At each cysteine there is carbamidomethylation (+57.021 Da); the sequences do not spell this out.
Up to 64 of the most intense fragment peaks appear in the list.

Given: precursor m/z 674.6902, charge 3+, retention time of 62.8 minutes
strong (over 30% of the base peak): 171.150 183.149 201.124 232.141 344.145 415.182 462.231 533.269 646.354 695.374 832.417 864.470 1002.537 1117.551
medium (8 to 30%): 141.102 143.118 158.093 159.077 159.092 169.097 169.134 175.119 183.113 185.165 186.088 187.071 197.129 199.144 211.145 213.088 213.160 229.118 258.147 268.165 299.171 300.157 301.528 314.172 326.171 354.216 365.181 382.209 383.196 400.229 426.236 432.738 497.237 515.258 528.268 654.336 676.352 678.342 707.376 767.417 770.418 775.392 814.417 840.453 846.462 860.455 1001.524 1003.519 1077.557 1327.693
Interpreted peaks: 175.119 = y1 +R; 232.141 = y2 +G; 462.231 = y4 +TE; 533.269 = y5 +A; 646.354 = y6 +I; 775.392 = y7 +E; 832.417 = y8 +G; 1117.551 = y11 +DGL; 1327.693 = y13 +PI; 199.144 = b2 +VV; 314.172 = b3 +D; 695.374 = b7; 1077.557 = b11; 158.093 = y1-NH3; 515.258 = y5-H2O; 678.342 = b7-NH3; 1003.519 = b10-NH3; 171.150 = a2; 159.077 = GE-CO internal; 183.149 = PL-CO internal; 187.071 = GE internal; 201.124 = ID-CO internal; 211.145 = PL internal; 213.088 = DP internal; 229.118 = ID internal; 268.165 = PLG internal; 300.157 = LGE internal; 326.171 = DPL internal; 382.209 = PLGN internal; 383.196 = DPLG internal
Candidate sequences:
  VVDPLGNPIDGLGEIATEGR (99%)
Elemental formula: C87H144N24O31
Matched intensity: 59%
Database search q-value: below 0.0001
Protein match: ATP synthase subunit alpha (atpA, A0ABY6IC07)
Location: 111-130
Organism: Streptomyces peucetius
Observed mass: 2021.049 Da

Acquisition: The sample was sourced from Streptomyces peucetius subsp. caesius. Digest: trypsin. Peptides were fragmented with HCD and the spectra were recorded on Q Exactive HF.